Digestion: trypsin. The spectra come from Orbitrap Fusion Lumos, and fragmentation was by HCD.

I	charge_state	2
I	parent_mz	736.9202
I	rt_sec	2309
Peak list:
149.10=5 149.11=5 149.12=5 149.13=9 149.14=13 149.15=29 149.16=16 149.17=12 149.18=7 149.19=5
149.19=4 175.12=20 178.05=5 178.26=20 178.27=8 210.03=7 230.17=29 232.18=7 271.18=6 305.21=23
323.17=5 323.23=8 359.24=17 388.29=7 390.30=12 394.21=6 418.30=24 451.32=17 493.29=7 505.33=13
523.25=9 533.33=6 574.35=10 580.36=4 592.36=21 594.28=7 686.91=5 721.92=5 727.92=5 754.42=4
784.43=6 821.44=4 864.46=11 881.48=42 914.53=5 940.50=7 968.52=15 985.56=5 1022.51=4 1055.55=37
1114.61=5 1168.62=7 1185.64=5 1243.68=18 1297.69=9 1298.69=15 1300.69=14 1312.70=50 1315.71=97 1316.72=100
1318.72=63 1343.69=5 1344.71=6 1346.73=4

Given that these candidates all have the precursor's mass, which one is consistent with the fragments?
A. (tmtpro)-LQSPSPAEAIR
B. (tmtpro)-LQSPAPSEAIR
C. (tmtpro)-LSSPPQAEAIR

Option C.

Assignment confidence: 90%
Peak annotations:
175.12: y1 +R
359.24: y3 +AI
784.43: y7
881.48: y8 +P
968.52: y9 +S
1055.55: y10 +S
418.30: b1 +(tmtpro)-L
505.33: b2 +S
592.36: b3 +S
914.53: b6 +PPQ
985.56: b7 +A
1114.61: b8 +E
1185.64: b9 +A
271.18: y2-NH3
864.46: y8-NH3
574.35: b3-H2O
1168.62: b9-NH3
390.30: a1
727.92: prec-H2O++
323.17: internal-PPQ
394.21: internal-PPQA
523.25: internal-PPQAE
594.28: internal-PPQAEA
305.21: whole tag